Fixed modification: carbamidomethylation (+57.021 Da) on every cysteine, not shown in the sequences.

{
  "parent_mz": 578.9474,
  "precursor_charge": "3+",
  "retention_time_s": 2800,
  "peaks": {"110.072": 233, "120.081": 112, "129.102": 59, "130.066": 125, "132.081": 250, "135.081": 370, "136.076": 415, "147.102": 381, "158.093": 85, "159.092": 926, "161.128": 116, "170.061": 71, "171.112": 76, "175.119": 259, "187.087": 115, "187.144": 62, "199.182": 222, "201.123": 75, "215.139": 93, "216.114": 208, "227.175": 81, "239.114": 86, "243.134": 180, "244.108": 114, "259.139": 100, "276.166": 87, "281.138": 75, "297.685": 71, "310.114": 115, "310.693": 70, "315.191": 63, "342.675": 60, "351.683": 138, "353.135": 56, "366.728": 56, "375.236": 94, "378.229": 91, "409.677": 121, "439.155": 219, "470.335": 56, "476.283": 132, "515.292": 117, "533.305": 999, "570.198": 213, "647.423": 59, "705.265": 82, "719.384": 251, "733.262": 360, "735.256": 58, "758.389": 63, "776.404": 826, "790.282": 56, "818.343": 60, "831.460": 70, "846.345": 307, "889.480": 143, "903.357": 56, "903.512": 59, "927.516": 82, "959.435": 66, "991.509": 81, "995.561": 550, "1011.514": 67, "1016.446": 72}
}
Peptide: GDHEMYLLGWGTVTR
Confidence: confident, 99%
PTMs: none | Elemental formula: C77H115N21O23S | Calculated monoisotopic mass: 1733.8195 Da | Precursor error: +0.5 ppm | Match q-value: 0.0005 | Stretches of unproven order: G1-H3
Peak assignments: 110.072 is imm H | 136.076 is imm Y | 158.093 is y(1)-NH3+ | 159.092 is imm W | 171.112 is internal LG | 175.119 is y(1)+ | 199.182 is internal LL-CO | 201.123 is internal TV | 216.114 is internal GW-CO | 227.175 is internal LL | 244.108 is internal GW | 259.139 is y(2)-NH3+ | 276.166 is y(2)+ | 310.114 is b(3)+ | 351.683 is y(6)-NH3++ | 375.236 is y(3)+ | 439.155 is b(4)+ | 476.283 is y(4)+ | 515.292 is y(5)-H2O+ | 533.305 is y(5)+ | 570.198 is b(5)+ | 705.265 is a(6)+ | 719.384 is y(6)+ | 733.262 is b(6)+ | 758.389 is y(7)-H2O+ | 776.404 is y(7)+ | 846.345 is b(7)+ | 959.435 is b(8)+ | 1016.446 is b(9)+

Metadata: The digest was prepared with trypsin. Fragment spectra were generated by HCD and measured on Q Exactive HF.